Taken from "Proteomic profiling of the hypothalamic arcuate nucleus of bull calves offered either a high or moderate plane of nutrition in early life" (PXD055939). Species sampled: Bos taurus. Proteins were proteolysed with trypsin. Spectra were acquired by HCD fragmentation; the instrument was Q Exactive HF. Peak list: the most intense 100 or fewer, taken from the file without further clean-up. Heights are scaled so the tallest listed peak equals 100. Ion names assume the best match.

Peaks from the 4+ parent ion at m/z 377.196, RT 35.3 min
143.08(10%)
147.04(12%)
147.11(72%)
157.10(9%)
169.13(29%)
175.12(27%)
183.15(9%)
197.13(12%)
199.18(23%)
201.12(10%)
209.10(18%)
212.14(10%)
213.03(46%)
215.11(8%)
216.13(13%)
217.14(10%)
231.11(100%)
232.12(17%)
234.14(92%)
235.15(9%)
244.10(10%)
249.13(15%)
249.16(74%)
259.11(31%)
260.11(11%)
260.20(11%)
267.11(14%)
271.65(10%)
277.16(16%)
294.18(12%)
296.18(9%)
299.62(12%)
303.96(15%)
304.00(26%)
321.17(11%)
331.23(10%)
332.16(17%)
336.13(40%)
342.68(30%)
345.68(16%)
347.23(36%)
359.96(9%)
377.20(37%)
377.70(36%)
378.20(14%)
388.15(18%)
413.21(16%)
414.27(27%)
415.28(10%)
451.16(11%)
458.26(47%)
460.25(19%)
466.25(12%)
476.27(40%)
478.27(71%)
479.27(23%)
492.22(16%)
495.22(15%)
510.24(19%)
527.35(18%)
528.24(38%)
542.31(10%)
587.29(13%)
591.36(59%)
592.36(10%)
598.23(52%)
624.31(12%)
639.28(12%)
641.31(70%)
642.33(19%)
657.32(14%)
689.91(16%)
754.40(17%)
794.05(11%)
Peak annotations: y(1) (147.11) | y(3) (413.21) | y(4) (528.24) | y(5) (641.31) | y(5) 2+ (321.17) | y(6) (754.40) | b(2) (143.08) | b(6) (639.28) | y(5)-NH3 (624.31) | b(5)-H2O (492.22)
Peptide: AAHETEIILDHEK 99%
Theoretical neutral mass: 1504.7522 Da
Taxon: Bos taurus
Observed mass: 1504.755 Da
Order not fixed by the main ion series: H3-E6, H11-E12